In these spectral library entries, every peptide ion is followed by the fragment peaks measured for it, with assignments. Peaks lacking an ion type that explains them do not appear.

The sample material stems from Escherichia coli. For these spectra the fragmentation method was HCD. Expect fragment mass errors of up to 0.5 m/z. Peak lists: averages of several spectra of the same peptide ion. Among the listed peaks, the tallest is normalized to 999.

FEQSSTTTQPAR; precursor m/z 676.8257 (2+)
175.09:150 [y1]
228.15:79 [y2-H2O]
229.10:122 [y2-NH3]
249.22:278 [a2]
277.17:300 [b2]
343.20:439 [y3]
529.83:312 [y10-H2O++]
572.35:164 [y5]
673.40:223 [y6]
774.42:222 [y7]
861.44:514 [y8]
948.45:999 [y9]
1059.48:238 [y10-NH3]
1076.59:232 [y10]
Match probability: 0.99

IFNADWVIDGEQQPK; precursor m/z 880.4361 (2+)
227.12:97 [y2-NH3]
233.21:561 [a2]
244.22:497 [y2]
261.17:438 [b2]
354.25:223 [y3-H2O]
355.22:337 [y3-NH3]
375.24:389 [b3]
482.33:284 [y4-H2O]
500.33:226 [y4]
543.28:86 [b5-H2O]
686.41:592 [y6]
687.35:261 [y6 13C]
747.39:137 [b6]
784.41:105 [y7-NH3]
801.40:603 [y7]
914.51:999 [y8]
915.49:263 [y8 13C]
942.48:341 [b8-NH3]
943.46:168 [b8-NH3 13C]
1013.52:648 [y9]
1014.54:219 [y9 13C]
1199.62:457 [y10]
1200.66:291 [y10 13C]
1314.60:373 [y11]
1315.71:155 [y11 13C]
1385.70:211 [y12]
1499.71:148 [y13]
Match probability: 0.99